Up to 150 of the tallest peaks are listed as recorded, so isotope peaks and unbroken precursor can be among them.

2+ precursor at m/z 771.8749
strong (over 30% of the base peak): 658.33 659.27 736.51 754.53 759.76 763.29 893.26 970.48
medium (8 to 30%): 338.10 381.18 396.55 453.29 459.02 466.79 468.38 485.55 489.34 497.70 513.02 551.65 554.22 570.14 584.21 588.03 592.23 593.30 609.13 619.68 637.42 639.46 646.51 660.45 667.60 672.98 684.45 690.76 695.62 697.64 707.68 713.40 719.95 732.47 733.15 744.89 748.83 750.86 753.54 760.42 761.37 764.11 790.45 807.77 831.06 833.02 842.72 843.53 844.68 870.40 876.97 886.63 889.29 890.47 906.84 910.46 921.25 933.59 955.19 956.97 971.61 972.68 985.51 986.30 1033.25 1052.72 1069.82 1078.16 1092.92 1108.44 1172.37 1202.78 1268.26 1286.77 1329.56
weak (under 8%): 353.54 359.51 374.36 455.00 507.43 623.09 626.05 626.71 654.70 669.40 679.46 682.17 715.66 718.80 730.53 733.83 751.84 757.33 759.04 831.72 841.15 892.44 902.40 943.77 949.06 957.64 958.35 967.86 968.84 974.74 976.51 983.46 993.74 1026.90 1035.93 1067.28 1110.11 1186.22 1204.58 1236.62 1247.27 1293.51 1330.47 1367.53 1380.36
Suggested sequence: VLNFYVANADDSSK - 99%
Precursor mass error: -0.6 ppm
Explained intensity: 11%
Bond coverage: 1 of 13
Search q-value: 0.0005
From protein: Dedicator of cytokinesis protein 5 (DOCK5, Q9H7D0)
Protein's organism: Homo sapiens
Observed mass: 1541.735 Da
Matched peaks:
637.42,b5
736.51,b6 or y7
763.29,precursor-18^2
790.45,b7-17 or y8-17
974.74,b9-18
1204.58,b11-18

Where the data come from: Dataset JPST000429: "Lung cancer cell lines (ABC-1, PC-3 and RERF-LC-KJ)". Sample from Homo sapiens. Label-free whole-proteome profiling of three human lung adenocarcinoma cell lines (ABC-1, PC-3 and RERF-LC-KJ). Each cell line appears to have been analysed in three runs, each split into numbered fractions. The sample: strain: PC-3; material: cells; health: lung adenocarcinoma. Proteolysis was carried out with trypsin. Instrument used: LTQ Orbitrap. Fragmentation used: CID. MS2 resolution: low (0.5 m/z tolerance).